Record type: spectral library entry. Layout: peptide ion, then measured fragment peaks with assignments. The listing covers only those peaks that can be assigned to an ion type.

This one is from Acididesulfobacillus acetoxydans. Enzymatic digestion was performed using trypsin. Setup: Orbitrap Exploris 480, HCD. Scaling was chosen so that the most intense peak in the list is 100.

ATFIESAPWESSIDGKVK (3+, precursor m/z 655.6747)
102.0561,7.8 imm E | 120.0815,100.0 imm F | 129.1031,79.9 y(1)-H2O | 145.0979,10.2 a(2) | 147.1144,8.3 y(1)
173.0934,10.6 b(2) | 302.1510,23.4 b(3)-H2O | 403.1672,7.5 WES internal | 546.3328,7.2 y(5) | 623.3296,51.7 y(11)^2+
658.8487,12.0 y(12)^2+ | 702.3665,11.9 y(13)^2+ | 746.4421,7.4 y(7) | 757.8857,11.3 y(14)-H2O^2+ | 766.8900,19.7 y(14)^2+
823.4328,11.8 y(15)^2+ | 833.4785,23.6 y(8) | 962.5187,16.0 y(9) | 1148.6046,10.2 y(10) | 1245.6509,28.5 y(11)
Conf.: 0.99

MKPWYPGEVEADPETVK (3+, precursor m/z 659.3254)
102.0557,25.4 imm E | 129.1030,77.0 y(1)-H2O | 136.0765,14.2 imm Y | 147.1142,8.3 y(1) | 260.1438,13.0 b(2)
287.1673,11.8 y(5)^2+ | 347.2322,11.6 y(3) | 383.1961,11.6 PGEV internal | 495.2360,8.3 b(8)^2+ | 573.3281,100.0 y(5)
635.8087,11.6 y(12)^2+ | 688.3511,22.6 y(6) | 706.3452,11.4 b(5) | 759.3879,42.5 y(7) | 860.4203,9.3 b(7)
870.4352,9.2 y(8)-H2O | 888.4379,42.2 y(8) | 987.5199,18.5 y(9) | 989.4700,43.7 b(8) | 1088.5220,14.2 b(9)
1270.6193,11.0 y(12)
Conf.: 0.99

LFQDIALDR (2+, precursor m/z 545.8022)
101.0714,22.6 imm Q | 120.0813,77.3 imm F | 175.1198,26.4 y(1) | 201.1233,3.0 DI-CO internal | 229.1190,3.5 DI internal
233.1660,65.5 a(2) | 244.0943,10.7 QD internal | 261.1613,19.0 b(2) | 276.1354,11.7 FQ internal | 290.1478,5.8 y(2)
300.1567,3.0 DIA internal | 357.1812,3.0 QDI internal | 389.2240,3.4 b(3) | 391.1647,6.5 FQD internal | 403.2333,14.4 y(3)
406.7179,28.8 y(7)-H2O^2+ | 415.7263,3.1 y(7)^2+ | 474.2697,39.2 y(4) | 480.7496,3.3 y(8)-NH3^2+ | 489.2583,7.2 y(8)^2+
504.2489,6.6 b(4) | 536.7945,2.4 precursor-H2O^2+ | 587.3539,41.3 y(5) | 702.3815,83.6 y(6) | 812.4286,9.4 y(7)-H2O
813.4137,30.9 y(7)-NH3 | 830.4408,100.0 y(7) | 977.5077,21.8 y(8)
Conf.: 0.99

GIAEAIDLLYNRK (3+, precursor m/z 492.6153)
102.0559,4.6 imm E | 129.1033,4.7 y(1)-H2O | 130.0889,2.4 y(1)-NH3 | 143.1186,100.0 a(2) | 157.1351,6.8 IA-CO internal
171.1136,24.7 b(2) | 173.0929,15.6 AE-CO internal | 185.1307,4.4 IA internal | 201.0882,24.5 AE internal | 201.1245,3.0 ID-CO internal
229.1204,3.3 ID internal | 242.1520,4.4 b(3) | 272.1256,27.4 AEA internal | 300.1583,9.2 AID internal | 342.2037,2.8 IDL internal
417.2599,4.7 y(3) | 461.2642,6.0 y(7)^2+ | 517.8064,7.9 y(8)^2+ | 553.3300,13.9 y(9)^2+ | 580.3254,26.6 y(4)
608.8432,3.9 y(10)-H2O^2+ | 617.8524,8.0 y(10)^2+ | 653.3644,19.6 y(11)^2+ | 693.4086,26.0 y(5) | 806.4930,17.4 y(6)
904.4910,3.4 y(7)-NH3 | 921.5190,38.7 y(7) | 1034.6107,10.9 y(8) | 1105.6395,9.0 y(9)
Conf.: 0.99